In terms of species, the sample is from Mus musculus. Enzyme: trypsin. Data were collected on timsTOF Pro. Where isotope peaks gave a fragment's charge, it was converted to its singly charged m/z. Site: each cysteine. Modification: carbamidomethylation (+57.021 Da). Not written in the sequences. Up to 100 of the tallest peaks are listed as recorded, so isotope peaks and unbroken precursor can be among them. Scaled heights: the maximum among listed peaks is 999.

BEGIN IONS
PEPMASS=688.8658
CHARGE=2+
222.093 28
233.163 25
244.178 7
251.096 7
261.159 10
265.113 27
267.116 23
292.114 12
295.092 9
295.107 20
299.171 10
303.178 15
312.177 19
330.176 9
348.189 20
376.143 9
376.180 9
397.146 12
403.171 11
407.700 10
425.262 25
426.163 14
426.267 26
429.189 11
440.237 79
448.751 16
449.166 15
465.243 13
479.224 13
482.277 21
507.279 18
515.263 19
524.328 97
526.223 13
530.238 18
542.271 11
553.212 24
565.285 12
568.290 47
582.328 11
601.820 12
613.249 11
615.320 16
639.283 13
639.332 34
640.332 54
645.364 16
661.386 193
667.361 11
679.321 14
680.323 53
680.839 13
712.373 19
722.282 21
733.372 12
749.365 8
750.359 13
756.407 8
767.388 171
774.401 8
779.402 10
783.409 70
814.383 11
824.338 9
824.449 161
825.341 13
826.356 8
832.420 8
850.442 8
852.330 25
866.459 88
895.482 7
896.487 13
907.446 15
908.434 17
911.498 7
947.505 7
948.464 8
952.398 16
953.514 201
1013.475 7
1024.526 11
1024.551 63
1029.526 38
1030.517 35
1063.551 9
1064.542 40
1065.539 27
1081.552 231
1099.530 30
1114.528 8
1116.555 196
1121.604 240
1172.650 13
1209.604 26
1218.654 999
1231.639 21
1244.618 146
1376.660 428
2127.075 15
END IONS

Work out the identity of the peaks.
482.28 -> y4 | 712.37 -> y6 +TE | 783.41 -> y7 +A | 896.49 -> y8 +L | 448.75 -> y8^2 | 953.51 -> y9 +G | 1024.55 -> y10 +A | 1121.60 -> y11 +P | 1218.65 -> y12 +P | 440.24 -> y8-NH3^2

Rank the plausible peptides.
GTPPAGLATEAHVR
Estimated confidence: confident
Not ruled out: -

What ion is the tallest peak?
That peak, m/z 1218.654, is y12: the last 12 residues (PPAGLATEAHVR), charge 1+.

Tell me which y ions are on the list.
y4, y6, y7, y8, y9, y10, y11 and y12.

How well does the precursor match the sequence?
From the calculated m/z, 688.8677, an error of -2.7 ppm follows.

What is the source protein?
Endonuclease domain-containing 1 protein (Endod1, Q8C522), residues 41 to 54.